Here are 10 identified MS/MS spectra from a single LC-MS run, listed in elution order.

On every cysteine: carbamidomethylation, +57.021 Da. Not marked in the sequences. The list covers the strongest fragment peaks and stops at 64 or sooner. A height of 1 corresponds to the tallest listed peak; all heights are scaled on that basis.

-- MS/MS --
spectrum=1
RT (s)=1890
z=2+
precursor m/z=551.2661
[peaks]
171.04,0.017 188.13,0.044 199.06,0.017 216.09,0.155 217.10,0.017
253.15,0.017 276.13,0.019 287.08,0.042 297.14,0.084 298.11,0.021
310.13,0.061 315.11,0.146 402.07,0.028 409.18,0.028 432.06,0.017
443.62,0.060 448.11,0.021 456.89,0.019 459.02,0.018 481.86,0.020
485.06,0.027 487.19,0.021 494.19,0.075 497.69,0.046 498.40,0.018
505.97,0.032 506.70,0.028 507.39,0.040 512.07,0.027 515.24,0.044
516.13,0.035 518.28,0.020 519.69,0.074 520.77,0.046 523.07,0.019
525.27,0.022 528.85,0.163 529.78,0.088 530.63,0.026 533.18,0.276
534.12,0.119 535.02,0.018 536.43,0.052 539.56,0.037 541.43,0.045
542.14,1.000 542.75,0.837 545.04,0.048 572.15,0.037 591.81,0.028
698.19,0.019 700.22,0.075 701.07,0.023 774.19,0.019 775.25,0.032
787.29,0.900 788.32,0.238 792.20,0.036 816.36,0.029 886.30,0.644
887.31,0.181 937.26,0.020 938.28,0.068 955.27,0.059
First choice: NTVSQM[Dioxidation]VYK [0.90]
Molecular formula: C46H76N12O17S
Bond coverage: 8 of 8
Order not shown by the fragments: none
Peak assignments:
  188.13 a2
  216.09 b2
  287.08 a3
  297.14 b3-H2O
  310.13 y2
  315.11 b3
  402.07 b4
  409.18 y3
  443.62 y7 2+
  494.19 y8 2+
  512.07 b5-H2O
  542.14 p-H2O 2+
  572.15 y4
  700.22 y5
  701.07 y5 isotope
  775.25 b7-NH3
  787.29 y6
  788.32 y6 isotope
  792.20 b7
  886.30 y7
  887.31 y7 isotope
  937.26 b8-H2O
  938.28 b8-NH3
  955.27 b8

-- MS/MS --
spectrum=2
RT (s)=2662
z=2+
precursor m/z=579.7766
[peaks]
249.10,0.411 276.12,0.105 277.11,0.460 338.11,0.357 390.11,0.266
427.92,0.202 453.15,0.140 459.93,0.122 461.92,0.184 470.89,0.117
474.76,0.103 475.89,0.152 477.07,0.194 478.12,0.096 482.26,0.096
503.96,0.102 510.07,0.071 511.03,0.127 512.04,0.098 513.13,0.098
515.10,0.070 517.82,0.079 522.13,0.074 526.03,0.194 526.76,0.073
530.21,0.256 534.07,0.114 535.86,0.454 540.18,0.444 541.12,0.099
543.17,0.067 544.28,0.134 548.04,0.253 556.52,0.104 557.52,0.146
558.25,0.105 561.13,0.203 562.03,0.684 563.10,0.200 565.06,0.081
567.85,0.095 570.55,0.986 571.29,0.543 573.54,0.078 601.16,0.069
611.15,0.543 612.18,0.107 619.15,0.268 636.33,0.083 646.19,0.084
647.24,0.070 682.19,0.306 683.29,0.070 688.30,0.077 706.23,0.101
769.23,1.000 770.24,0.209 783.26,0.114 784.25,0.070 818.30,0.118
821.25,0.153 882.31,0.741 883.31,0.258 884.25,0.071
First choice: M[Dioxidation]IISAASDYR [0.90]
Molecular formula: C48H79N13O18S
Bond coverage: 7 of 9
Order not shown by the fragments: M1-I2, Y9-R10
Peak assignments:
  249.10 a2
  277.11 b2
  338.11 y2
  390.11 b3
  453.15 y3
  477.07 b4
  522.13 y4-H2O
  530.21 b5-H2O
  540.18 y4
  541.12 y4 isotope
  570.55 p-H2O 2+
  601.16 b6-H2O
  611.15 y5
  612.18 y5 isotope
  619.15 b6
  682.19 y6
  683.29 y6 isotope
  688.30 b7-H2O
  706.23 b7
  769.23 y7
  770.24 y7 isotope
  821.25 b8
  882.31 y8
  883.31 y8 isotope

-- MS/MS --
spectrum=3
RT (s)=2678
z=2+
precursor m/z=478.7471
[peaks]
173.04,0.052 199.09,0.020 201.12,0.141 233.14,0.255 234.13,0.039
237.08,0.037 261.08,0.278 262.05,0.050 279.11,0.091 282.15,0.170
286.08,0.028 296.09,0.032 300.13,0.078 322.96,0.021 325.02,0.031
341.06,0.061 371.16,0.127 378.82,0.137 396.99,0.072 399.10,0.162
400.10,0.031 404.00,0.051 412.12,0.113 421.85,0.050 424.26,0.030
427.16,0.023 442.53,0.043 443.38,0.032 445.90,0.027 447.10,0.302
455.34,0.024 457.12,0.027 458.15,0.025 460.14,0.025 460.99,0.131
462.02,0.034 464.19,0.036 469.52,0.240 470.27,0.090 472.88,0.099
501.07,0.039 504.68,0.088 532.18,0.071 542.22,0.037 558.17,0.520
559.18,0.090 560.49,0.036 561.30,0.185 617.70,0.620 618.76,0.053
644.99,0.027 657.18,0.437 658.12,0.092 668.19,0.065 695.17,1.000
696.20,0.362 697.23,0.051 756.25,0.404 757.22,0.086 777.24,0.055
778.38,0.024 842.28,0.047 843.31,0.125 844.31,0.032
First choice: ISVVGM[Dioxidation]YR [0.85] / something unlisted [0.15]
Molecular formula: C41H69N11O13S
Bond coverage: 5 of 7
Order not shown by the fragments: M6-R8
Peak assignments:
  173.04 a2
  201.12 b2
  282.15 b3-H2O
  300.13 b3
  371.16 a4
  378.82 y6 2+
  399.10 b4
  400.10 b4 isotope
  469.52 p-H2O 2+
  501.07 y3
  558.17 y4
  559.18 y4 isotope
  657.18 y5
  658.12 y5 isotope
  756.25 y6
  757.22 y6 isotope
  843.31 y7
  844.31 y7 isotope

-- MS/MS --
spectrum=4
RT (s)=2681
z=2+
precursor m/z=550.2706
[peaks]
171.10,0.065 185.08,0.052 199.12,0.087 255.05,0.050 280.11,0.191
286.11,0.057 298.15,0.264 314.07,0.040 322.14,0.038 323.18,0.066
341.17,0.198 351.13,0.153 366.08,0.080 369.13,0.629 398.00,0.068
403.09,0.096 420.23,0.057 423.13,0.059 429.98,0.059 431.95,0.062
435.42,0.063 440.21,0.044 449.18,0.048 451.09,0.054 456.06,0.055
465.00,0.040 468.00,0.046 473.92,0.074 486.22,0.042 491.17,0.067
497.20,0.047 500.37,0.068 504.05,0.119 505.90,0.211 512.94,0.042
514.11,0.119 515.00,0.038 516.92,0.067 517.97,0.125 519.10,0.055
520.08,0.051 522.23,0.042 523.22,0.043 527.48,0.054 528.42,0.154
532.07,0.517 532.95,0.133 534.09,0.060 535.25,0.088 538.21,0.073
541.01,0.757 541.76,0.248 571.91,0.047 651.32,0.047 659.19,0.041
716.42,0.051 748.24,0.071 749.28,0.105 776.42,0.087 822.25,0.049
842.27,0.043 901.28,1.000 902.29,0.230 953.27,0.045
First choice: VVSM[Dioxidation]VEFEK [0.90]
Molecular formula: C48H78N10O17S
Bond coverage: 4 of 8
Order not shown by the fragments: V5-E6, F7-K9
Peak assignments:
  171.10 a2
  199.12 b2
  286.11 b3
  423.13 y3
  449.18 b4
  535.25 y4-NH3
  541.01 p-H2O 2+
  651.32 y5
  901.28 y7
  902.29 y7 isotope

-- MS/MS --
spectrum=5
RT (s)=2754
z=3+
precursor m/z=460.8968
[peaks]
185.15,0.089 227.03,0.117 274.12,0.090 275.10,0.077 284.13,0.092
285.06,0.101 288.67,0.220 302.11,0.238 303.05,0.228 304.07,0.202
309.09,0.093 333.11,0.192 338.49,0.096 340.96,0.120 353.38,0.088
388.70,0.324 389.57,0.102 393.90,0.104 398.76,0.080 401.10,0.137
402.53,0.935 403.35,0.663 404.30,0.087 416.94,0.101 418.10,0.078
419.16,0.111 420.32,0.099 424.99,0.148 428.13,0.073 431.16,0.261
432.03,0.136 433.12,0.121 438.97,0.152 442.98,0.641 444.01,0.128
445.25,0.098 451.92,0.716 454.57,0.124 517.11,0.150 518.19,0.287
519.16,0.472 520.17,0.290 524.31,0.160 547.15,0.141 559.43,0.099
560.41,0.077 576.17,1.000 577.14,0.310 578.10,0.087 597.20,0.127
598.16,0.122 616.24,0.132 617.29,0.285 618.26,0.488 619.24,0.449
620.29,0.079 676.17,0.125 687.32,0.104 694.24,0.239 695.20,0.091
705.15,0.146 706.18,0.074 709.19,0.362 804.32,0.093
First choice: KNDSM[Oxidation]LVGWASR as its M+1 isotope [0.98]
Molecular formula: C58H94N18O19S
Bond coverage: 4 of 11
Order not shown by the fragments: K1-L6, A10-R12
Peak assignments:
  333.11 y3
  353.38 b6 2+
  402.53 b7 2+
  428.13 b4-NH3
  431.16 b8 2+
  519.16 y4
  524.31 b9 2+
  576.17 y5
  577.14 y5 isotope
  705.15 b6
  706.18 b6 isotope
  804.32 b7

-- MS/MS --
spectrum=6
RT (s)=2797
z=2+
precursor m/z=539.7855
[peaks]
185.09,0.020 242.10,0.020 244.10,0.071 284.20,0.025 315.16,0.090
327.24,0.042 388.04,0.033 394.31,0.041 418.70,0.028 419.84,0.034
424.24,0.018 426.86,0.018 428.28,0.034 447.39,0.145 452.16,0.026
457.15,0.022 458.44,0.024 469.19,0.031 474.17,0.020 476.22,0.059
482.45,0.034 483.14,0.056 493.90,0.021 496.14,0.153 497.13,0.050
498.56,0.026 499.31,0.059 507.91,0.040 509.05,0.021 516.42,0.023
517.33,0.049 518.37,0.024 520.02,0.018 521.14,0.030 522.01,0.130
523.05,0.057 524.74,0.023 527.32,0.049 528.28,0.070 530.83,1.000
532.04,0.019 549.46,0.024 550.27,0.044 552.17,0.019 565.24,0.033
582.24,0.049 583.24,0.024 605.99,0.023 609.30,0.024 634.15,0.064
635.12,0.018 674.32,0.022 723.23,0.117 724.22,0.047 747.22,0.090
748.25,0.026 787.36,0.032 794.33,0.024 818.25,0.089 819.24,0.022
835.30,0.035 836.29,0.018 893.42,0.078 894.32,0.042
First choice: QM[Dioxidation]IM[Oxidation]VLAPK [0.90]
Molecular formula: C46H83N11O14S2
Bond coverage: 6 of 8
Order not shown by the fragments: Q1-M2, P8-K9
Peak assignments:
  244.10 y2
  315.16 y3
  388.04 b3-NH3
  428.28 y4
  527.32 y5
  530.83 p-H2O 2+
  552.17 b4
  634.15 b5-NH3
  635.12 b5-NH3 isotope
  674.32 y6
  747.22 b6-NH3
  748.25 b6-NH3 isotope
  787.36 y7
  818.25 b7-NH3
  819.24 b7-NH3 isotope
  835.30 b7
  836.29 b7 isotope

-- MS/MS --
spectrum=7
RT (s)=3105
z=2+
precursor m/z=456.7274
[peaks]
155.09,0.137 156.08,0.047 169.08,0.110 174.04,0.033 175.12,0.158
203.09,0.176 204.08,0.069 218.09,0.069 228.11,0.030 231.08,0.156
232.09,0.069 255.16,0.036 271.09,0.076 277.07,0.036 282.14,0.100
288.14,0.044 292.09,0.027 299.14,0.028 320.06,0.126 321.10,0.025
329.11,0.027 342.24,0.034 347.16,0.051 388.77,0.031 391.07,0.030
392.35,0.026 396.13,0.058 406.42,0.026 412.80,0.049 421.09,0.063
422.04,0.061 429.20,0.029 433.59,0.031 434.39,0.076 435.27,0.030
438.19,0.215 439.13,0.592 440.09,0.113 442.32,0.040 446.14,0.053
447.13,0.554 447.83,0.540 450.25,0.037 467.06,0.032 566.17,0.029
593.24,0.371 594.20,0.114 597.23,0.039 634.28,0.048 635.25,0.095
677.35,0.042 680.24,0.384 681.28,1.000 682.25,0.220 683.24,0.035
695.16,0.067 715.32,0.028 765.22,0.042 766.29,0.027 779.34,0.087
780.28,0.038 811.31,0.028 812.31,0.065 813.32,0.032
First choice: TW[Dioxidation]FVEAK [0.90]
Molecular formula: C43H61N9O13
Bond coverage: 5 of 6
Order not shown by the fragments: A6-K7
Peak assignments:
  218.09 y2
  292.09 a2
  320.06 b2
  329.11 y3-H2O
  347.16 y3
  429.20 y4-NH3
  439.13 a3
  446.14 y4
  447.83 p-H2O 2+
  467.06 b3
  566.17 b4
  593.24 y5
  594.20 y5 isotope
  677.35 b5-H2O
  695.16 b5
  811.31 y6

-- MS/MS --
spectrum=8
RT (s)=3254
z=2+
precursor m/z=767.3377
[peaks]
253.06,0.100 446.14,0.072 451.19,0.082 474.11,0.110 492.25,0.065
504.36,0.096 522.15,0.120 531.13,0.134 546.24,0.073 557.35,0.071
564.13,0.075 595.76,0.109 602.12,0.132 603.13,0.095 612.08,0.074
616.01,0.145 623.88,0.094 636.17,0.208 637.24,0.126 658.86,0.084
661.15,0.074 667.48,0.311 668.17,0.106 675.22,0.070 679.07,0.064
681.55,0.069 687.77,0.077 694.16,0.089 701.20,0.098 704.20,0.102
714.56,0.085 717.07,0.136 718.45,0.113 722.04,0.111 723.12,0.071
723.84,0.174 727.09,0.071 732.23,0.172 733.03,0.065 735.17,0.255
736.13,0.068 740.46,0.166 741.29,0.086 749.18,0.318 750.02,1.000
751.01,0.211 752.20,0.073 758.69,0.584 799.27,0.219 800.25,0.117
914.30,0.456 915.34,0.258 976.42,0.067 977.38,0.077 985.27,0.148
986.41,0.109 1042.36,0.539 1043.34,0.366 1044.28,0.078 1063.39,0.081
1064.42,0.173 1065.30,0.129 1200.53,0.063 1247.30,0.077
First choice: EASGFGADYNAM[Dioxidation]IR [0.85] / something unlisted [0.15]
Molecular formula: C64H96N18O24S
Bond coverage: 9 of 13
Order not shown by the fragments: E1-A2, G4-F5, M12-R14
Peak assignments:
  451.19 y3
  474.11 b5-H2O
  492.25 b5
  522.15 y4
  531.13 b6-H2O
  602.12 b7-H2O
  623.88 y11 2+
  636.17 y5
  667.48 y12 2+
  735.17 b8
  736.13 b8 isotope
  758.69 p-H2O 2+
  799.27 y6
  800.25 y6 isotope
  914.30 y7
  915.34 y7 isotope
  985.27 y8
  986.41 y8 isotope
  1042.36 y9
  1043.34 y9 isotope

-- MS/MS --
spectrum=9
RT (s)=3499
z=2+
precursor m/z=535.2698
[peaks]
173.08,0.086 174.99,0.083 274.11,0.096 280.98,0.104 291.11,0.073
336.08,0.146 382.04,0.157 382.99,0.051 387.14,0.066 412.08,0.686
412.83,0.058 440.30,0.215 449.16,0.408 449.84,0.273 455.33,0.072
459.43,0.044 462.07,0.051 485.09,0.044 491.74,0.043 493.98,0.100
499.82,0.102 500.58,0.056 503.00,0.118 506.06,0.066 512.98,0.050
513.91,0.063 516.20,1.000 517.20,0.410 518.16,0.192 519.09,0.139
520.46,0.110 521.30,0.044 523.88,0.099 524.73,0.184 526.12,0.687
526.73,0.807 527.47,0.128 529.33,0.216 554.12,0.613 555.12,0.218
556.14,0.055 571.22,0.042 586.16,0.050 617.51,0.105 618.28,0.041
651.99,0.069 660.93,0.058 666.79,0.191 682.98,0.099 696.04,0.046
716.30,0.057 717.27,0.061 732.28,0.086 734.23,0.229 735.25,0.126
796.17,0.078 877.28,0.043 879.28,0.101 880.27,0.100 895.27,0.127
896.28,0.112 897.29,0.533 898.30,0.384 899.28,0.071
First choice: TAYW[Dioxidation]ELVR [0.90]
Molecular formula: C49H72N12O15
Bond coverage: 6 of 7
Order not shown by the fragments: T1-A2
Peak assignments:
  173.08 b2
  174.99 y1
  274.11 y2
  336.08 b3
  387.14 y3
  449.16 y6 2+
  516.20 y4
  517.20 y4 isotope
  526.12 p-H2O 2+
  554.12 b4
  555.12 b4 isotope
  716.30 y5-H2O
  717.27 y5-NH3
  734.23 y5
  735.25 y5 isotope
  796.17 b6
  877.28 b7-H2O
  879.28 y6-H2O
  895.27 b7
  897.29 y6
  898.30 y6 isotope

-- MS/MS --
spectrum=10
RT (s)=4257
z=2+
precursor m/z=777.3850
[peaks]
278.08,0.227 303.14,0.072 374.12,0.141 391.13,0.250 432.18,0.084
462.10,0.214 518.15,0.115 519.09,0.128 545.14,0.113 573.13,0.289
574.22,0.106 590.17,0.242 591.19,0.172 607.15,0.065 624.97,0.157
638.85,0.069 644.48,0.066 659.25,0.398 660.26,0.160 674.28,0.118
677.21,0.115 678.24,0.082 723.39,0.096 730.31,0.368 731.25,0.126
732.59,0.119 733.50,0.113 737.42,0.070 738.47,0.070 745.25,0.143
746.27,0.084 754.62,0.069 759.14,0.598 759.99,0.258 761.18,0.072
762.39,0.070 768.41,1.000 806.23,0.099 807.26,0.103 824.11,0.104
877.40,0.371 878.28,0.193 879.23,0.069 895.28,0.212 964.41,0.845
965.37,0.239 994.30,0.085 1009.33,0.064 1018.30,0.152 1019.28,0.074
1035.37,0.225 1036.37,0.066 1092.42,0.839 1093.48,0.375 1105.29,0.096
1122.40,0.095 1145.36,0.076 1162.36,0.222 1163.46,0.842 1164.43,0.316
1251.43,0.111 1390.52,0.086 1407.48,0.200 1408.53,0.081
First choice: M[Dioxidation]NIAGASFANIEGVK [0.85] / something unlisted [0.15]
Molecular formula: C66H108N18O23S
Bond coverage: 12 of 14
Order not shown by the fragments: M1-N2, G13-V14
Peak assignments:
  278.08 b2
  303.14 y3
  374.12 b3-NH3
  391.13 b3
  432.18 y4
  462.10 b4
  518.15 y10 2+
  519.09 b5
  545.14 y5
  573.13 b6-NH3
  574.22 b6-NH3 isotope
  590.17 b6
  638.85 y13 2+
  659.25 y6
  660.26 y6 isotope
  677.21 b7
  730.31 y7
  731.25 y7 isotope
  768.41 p-H2O 2+
  806.23 b8-H2O
  807.26 b8-NH3
  824.11 b8
  877.40 y8
  895.28 b9
  964.41 y9
  965.37 y9 isotope
  1009.33 b10
  1035.37 y10
  1036.37 y10 isotope
  1092.42 y11
  1093.48 y11 isotope
  1122.40 b11
  1145.36 y12-H2O
  1163.46 y12
  1164.43 y12 isotope
  1251.43 b12
  1390.52 b14-NH3 or y14
  1407.48 b14
  1408.53 b14 isotope

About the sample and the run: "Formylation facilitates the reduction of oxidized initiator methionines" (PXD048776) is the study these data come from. Source species: Escherichia coli. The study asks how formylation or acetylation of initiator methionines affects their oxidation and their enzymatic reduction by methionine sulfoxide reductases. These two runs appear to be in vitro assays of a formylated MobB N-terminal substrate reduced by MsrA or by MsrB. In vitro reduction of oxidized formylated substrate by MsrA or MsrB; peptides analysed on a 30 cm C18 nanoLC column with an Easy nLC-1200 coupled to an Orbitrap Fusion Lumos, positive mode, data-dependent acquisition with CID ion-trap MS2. Sample conditions: method: C18 nanoLC, Orbitrap Fusion Lumos, positive mode, DDA CID. Protein cleavage by trypsin. Fragmentation used: CID. The fragment scans are low resolution (about ±0.5 m/z).